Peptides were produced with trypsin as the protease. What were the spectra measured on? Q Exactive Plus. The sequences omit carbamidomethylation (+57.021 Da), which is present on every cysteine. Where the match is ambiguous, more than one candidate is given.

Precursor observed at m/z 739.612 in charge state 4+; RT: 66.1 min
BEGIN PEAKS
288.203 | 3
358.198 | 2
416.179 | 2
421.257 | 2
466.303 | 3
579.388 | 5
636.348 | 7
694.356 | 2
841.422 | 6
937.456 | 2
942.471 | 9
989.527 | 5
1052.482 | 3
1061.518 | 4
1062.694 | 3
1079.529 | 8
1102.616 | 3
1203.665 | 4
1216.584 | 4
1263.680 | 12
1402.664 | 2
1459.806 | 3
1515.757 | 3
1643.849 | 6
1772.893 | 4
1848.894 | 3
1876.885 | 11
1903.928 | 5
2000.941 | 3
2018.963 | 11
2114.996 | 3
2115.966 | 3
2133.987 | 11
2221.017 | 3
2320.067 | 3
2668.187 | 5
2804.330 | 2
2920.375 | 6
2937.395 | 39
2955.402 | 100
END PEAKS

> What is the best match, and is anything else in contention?
HGIITNWDDMEKIWHHTFYNELR
Probability: 0.99
Not ruled out: none

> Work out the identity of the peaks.
y2 288.203
y5 694.356
y6 841.422
y7 942.471
y8 1079.529
y9 1216.584
y10 1402.664
y11 1515.757
y12 1643.849
y13 1772.893
y14 1903.928
y15 2018.963
y16 2133.987
y17 2320.067
b4 421.257
b6 636.348
b8 937.456
b9 1052.482
b15 1876.885
b17 2114.996
y8-H2O 1061.518
y15-H2O 2000.941
y16-H2O 2115.966
a15 1848.894
precursor 2955.402

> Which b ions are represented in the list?
b4, b6, b8, b9, b15 and b17.

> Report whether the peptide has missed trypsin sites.
1, on the C-terminal side of K12.